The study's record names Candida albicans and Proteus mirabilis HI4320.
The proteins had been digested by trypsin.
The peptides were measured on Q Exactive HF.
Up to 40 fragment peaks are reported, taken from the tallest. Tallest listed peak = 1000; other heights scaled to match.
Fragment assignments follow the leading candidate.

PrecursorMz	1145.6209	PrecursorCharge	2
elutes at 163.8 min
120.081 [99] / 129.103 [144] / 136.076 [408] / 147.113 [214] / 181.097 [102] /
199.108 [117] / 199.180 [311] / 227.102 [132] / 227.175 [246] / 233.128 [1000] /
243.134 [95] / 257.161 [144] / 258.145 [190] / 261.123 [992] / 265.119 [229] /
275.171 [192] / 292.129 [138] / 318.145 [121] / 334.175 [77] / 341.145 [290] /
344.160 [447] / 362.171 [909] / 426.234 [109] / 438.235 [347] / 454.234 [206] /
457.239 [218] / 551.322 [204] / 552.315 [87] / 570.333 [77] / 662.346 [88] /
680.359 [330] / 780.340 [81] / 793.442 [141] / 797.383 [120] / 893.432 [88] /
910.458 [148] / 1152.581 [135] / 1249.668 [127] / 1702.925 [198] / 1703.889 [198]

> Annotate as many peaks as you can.
129.103 y1-H2O, 136.076 imm Y, 147.113 y1, 199.180 a2, 227.175 b2, 257.161 y2-H2O, 258.145 y2-NH3, 275.171 y2, 341.145 PEN internal, 344.160 PYT-H2O internal, 362.171 PYT internal, 438.235 y3, 457.239 LSQQ internal, 551.322 y4, 570.333 b5-H2O, 662.346 y5-H2O, 680.359 y5, 793.442 y6, 910.458 b8-H2O, 1249.668 y10, 1702.925 y14

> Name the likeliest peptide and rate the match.
ILPYTPENLSQQLIELYQK [high]

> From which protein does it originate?
Lipopolysaccharide core biosynthesis glycosyl transferase (wabG, B4F125, Proteus mirabilis), residues 354 to 372.

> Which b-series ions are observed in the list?
b2.

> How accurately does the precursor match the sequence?
Calculated m/z 1145.6201 implies an error of +0.7 ppm.